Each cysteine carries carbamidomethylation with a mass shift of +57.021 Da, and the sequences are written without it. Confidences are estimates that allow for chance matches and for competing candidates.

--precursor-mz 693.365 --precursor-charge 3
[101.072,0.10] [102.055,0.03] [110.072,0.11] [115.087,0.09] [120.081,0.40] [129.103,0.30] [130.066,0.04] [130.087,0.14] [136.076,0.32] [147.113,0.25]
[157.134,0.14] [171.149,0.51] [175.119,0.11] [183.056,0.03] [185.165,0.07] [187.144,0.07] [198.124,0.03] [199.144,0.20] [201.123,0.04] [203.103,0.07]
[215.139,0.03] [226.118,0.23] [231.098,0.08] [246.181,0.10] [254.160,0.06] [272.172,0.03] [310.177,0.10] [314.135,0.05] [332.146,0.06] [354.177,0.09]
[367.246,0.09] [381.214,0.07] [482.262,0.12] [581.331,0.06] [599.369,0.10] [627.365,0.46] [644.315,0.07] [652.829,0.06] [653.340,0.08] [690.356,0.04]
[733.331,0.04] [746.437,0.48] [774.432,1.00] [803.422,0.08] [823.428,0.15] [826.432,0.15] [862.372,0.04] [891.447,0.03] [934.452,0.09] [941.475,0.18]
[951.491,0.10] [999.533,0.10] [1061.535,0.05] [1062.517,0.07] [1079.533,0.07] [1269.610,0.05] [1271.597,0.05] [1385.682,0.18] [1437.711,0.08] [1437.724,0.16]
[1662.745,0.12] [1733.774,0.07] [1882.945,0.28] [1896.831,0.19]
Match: RPLPYFPQQQNQVTAYK (prob. 99%)
Elemental formula: C96H144N26O26 | Calculated monoisotopic mass: 2077.0745 Da | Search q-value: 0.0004 | From protein: Uncharacterized protein (TB927.1.3070, Q4GYR6) | Position in protein: 326-342 | Organism: Trypanosoma brucei | Observed mass: 2077.073 Da | Order not shown by the fragments: R1-P2, P4-Y5, P7-Q8, N11-Q12
Peak annotations:
774.432	b6
746.437	a6
627.365	b5
120.081	F immonium
136.076	Y immonium
129.103	y1-H2O
147.113	y1
226.118	internal PQ
823.428	y7
130.087	y1-NH3
482.262	y4
175.119	b3-H2O++
951.491	y8
310.177	y2
599.369	a5
999.533	b8
101.072	Q immonium
354.177	internal PQQ
367.246	b3
1062.517	y9-NH3
644.315	y11-NH3++
381.214	y3
254.160	b2
581.331	y5
652.829	y11++
1061.535	y9-H2O
201.123	internal VT
198.124	internal PQ-CO

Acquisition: Organism of origin: Trypanosoma brucei. Sample conditions: material: cells; time: bloodstream form. Peptides were produced with trypsin as the protease. The mass spectrometer was Q Exactive. Peaks come from MaxQuant's processed lists, in which most multiply charged fragments are given as 1+.